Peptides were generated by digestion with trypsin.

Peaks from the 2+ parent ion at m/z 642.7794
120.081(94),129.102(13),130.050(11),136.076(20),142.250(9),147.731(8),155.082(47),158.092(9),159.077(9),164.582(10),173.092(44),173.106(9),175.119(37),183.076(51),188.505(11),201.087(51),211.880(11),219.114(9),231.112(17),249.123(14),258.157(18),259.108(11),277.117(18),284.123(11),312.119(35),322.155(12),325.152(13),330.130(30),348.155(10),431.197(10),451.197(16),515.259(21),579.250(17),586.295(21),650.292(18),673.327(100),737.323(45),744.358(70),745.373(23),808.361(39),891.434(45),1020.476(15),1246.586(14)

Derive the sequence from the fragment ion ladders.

The precursor, m/z 642.7794 with charge state 2+, has neutral mass 1283.544 Da.

The y series is read from the C-terminus and starts from water plus a proton (19.018):
y1 175.119: +156.101 = R
y2 322.155: +147.036 = M(+15.99)
y3 451.197: +129.042 = E
y4 579.250: +128.053 = Q
y5 650.292: +71.042 = A
y6 737.323: +87.031 = S
y7 808.361: +71.038 = A
From the last y ion up to MH+: 476.19 = a gap of unknown composition

b series | from N-terminus | start H+ (1.007):
b2 201.087: +200.080 = a gap (could be A + E, or C + P, in either order)
b3 330.130: +129.043 = E

Joining the ladders at b 330.130 and y 808.361: 147.07 = F

Putting the steps together: (200.080 Da)EFASAQEM(+15.99)R. This is not a full sequence.

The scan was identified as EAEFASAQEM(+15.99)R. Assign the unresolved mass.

200.080 = EA (calculated 200.080)
The peptide's calculated mass is 1283.545 Da.

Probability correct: 99%
Labelled peaks:
* 120.081 = immonium F
* 158.092 = y1-NH3
* 159.077 = int(AS)
* 173.092 = a2
* 175.119 = y1
* 183.076 = b2-H2O
* 201.087 = b2
* 219.114 = int(FA)
* 249.123 = int(EF-CO)
* 258.157 = y2-CH4SO
* 259.108 = int(EF-H2O)
* 277.117 = int(EF)
* 312.119 = b3-H2O
* 322.155 = y2
* 330.130 = b3
* 348.155 = int(AEF)
* 451.197 = y3
* 515.259 = y4-CH4SO
* 579.250 = y4
* 586.295 = y5-CH4SO
* 650.292 = y5
* 673.327 = y6-CH4SO
* 737.323 = y6
* 808.361 = y7
* 891.434 = y8-CH4SO
* 1020.476 = y9-CH4SO